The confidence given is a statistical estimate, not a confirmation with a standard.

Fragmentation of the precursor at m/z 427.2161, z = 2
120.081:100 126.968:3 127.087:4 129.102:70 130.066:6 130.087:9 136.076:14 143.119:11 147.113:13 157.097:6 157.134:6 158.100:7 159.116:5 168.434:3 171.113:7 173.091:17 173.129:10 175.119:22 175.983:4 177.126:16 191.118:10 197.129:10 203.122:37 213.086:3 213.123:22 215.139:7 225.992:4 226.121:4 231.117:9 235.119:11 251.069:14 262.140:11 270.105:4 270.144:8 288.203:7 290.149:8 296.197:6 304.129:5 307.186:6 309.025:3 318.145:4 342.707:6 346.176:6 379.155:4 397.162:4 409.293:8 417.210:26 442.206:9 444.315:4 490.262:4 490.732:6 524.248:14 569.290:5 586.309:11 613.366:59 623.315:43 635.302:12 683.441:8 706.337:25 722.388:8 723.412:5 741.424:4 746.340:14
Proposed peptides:
1. MVVSFN(deam)R (very high, 99%)
Calculated mass: 852.4164 Da; Backbone bonds with an ion: 6 of 6; Precursor neutral mass: 852.418 Da; Residues whose order the peaks leave open: none
What each peak is:
120.081 imm(F)
175.119 y1
203.122 a2
231.117 b2
290.149 y2
417.210 b4
524.248 y4
623.315 y5
722.388 y6

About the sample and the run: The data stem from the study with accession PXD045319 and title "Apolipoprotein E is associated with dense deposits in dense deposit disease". The sample analysed here came from Homo sapiens. Sample conditions: material: laser-microdissected glomeruli (FFPE kidney biopsy). Protease used: trypsin.